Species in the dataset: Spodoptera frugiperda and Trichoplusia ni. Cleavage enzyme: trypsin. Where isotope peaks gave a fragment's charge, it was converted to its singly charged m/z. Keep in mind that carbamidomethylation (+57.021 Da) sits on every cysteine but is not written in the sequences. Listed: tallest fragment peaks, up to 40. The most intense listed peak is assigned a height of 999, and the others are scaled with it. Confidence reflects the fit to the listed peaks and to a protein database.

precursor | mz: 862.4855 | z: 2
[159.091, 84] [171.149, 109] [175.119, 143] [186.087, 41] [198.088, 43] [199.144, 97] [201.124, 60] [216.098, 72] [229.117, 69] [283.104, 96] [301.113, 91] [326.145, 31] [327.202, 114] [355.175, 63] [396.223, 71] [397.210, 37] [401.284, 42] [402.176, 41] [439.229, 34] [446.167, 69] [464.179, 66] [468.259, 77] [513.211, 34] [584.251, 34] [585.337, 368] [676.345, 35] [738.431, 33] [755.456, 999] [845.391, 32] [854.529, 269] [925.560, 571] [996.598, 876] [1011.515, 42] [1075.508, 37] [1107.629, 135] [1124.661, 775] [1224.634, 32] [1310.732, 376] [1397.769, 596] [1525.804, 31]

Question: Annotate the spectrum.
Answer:
159.091,immonium W
171.149,a(2)
175.119,y(1)
198.088,QS-H2O internal
199.144,b(2)
216.098,QS internal
327.202,b(3)
355.175,PAW internal
396.223,b(4)-H2O
397.210,b(4)-NH3
401.284,y(3)
402.176,QSW internal
468.259,PAWL internal
738.431,y(6)-NH3
755.456,y(6)
854.529,y(7)
925.560,y(8)
996.598,y(9)
1107.629,y(10)-NH3
1124.661,y(10)
1310.732,y(11)
1397.769,y(12)

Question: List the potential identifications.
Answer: VVQSWQAAVPAWLLR 99%

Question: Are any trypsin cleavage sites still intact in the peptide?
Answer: None.

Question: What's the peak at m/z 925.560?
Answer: The peak at m/z 925.560 is the ion y(8), which here means the last 8 residues (AVPAWLLR), charge 1+.